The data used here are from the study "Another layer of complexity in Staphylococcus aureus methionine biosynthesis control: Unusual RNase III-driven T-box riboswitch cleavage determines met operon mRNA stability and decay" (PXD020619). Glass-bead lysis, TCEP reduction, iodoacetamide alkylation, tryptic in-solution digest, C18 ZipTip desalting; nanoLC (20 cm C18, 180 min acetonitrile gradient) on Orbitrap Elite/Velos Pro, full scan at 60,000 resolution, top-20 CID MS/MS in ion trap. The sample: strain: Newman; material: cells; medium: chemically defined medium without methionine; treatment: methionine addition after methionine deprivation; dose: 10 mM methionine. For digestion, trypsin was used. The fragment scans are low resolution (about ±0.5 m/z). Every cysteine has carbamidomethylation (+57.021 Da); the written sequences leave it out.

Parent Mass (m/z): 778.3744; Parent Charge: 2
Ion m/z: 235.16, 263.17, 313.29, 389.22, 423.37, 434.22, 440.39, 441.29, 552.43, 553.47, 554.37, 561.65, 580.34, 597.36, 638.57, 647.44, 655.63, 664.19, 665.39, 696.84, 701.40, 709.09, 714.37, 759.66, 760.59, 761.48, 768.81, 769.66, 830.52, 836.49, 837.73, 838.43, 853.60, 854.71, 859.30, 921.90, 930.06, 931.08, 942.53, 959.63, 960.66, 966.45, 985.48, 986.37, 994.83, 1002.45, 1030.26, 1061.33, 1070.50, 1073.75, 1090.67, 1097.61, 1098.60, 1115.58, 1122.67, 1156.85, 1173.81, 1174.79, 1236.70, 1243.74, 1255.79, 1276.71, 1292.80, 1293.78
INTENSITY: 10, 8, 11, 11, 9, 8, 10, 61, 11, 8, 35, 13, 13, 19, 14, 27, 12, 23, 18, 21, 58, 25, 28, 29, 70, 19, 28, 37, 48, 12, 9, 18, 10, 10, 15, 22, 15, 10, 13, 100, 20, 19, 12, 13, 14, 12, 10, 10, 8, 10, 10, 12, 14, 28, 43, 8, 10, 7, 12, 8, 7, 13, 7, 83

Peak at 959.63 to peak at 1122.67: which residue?
Taking the difference yields 163.04, in agreement with tyrosine (Y), residue mass 163.06.

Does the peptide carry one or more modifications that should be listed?
Yes, the following: a heavy SILAC label on R12.

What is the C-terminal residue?
R (arginine).

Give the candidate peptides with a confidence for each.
{"YVGNYEEFIQQR(+10.01)": 0.99}

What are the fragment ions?
a2 235.16
b2 263.17
y2 313.29
y3-H2O 423.37
b4 434.22
y3 441.29
y4 554.37
b5-NH3 580.34
b5 597.36
y10++ 647.44
y5 701.40
precursor-H2O++ 769.66
y6 830.52
b7-NH3 838.43
y7-NH3 942.53
y7 959.63
y7 isotope 960.66
b8-NH3 985.48
b8 1002.45
b9-H2O 1097.61
b9-NH3 1098.60
b9 1115.58
y8 1122.67
y9 1236.70
b10 1243.74
y10 1293.78